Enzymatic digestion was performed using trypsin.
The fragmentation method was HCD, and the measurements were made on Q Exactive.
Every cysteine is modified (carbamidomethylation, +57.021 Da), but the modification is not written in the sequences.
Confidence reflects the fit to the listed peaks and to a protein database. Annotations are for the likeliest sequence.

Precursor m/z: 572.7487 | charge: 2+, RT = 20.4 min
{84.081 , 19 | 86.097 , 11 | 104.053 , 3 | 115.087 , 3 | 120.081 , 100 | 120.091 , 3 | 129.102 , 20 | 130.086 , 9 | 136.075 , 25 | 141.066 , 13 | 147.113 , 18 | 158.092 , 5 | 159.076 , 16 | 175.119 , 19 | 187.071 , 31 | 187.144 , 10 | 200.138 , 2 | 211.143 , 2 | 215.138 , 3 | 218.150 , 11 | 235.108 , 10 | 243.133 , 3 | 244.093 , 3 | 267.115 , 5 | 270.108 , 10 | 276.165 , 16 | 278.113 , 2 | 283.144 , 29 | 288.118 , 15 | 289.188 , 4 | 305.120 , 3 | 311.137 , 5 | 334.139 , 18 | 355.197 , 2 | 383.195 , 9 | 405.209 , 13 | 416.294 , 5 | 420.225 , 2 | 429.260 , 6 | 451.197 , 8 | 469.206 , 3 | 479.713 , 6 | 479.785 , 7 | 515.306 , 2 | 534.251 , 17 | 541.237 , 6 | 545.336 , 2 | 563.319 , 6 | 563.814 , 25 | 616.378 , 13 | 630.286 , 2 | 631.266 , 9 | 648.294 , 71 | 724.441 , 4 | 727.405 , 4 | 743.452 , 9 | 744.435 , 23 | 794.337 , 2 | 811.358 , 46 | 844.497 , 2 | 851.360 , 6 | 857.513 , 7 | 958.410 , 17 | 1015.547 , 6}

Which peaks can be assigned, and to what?
imm F at 120.081, imm Y at 136.075, y1-NH3 at 158.092, a2 at 159.076, y1 at 175.119, b2 at 187.071, int. NE at 244.093, y2 at 276.165, int. YN at 278.113, int. FY-CO at 283.144, int. FY at 311.137, b3 at 334.139, y3 at 405.209, y7^2 at 479.713, y4 at 534.251, y5-H2O at 630.286, y5-NH3 at 631.266, y5 at 648.294, y6-NH3 at 794.337, y6 at 811.358

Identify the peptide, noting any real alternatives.
#1 ADFYNEETR (prob. 99%)
Probably mixed in: KGNTPLIMAAK [z=2] - y1 at 147.113, y2 at 218.150, y3 at 289.188, y4 at 420.225, y7 at 743.452, y8 at 844.497